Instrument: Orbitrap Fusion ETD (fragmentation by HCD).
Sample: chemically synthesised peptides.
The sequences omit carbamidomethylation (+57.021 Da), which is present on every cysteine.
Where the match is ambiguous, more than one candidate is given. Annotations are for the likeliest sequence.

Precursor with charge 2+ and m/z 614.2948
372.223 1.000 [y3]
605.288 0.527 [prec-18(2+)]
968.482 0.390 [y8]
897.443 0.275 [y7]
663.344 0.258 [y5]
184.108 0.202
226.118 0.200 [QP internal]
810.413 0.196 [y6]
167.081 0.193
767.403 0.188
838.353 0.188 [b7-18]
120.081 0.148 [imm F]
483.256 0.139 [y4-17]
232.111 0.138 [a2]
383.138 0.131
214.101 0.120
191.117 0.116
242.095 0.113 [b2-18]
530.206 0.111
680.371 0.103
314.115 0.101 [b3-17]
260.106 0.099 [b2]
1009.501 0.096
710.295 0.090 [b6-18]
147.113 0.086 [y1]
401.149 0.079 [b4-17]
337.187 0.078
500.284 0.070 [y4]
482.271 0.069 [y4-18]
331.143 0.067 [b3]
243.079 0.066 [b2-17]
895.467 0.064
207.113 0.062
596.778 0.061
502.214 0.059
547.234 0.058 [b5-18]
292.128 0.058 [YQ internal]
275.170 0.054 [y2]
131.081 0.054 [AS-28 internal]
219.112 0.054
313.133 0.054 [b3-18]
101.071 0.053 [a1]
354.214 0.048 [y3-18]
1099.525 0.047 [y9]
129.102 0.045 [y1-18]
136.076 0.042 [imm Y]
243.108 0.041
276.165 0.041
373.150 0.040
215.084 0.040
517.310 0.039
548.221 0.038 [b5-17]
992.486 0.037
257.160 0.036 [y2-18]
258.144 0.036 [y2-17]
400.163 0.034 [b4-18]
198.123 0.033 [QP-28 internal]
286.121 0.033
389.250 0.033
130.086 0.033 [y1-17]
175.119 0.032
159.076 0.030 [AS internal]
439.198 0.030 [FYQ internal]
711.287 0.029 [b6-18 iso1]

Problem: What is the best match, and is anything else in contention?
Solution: QMASFYQPQK, very high
Probable second peptide in the scan: AFNQSYQLTR [z=2] - 175.119 y1, 219.112 b2, 276.165 y2, 389.250 y3, 517.310 y4, 680.371 y5, 767.403 y6, 895.467 y7, 1009.501 y8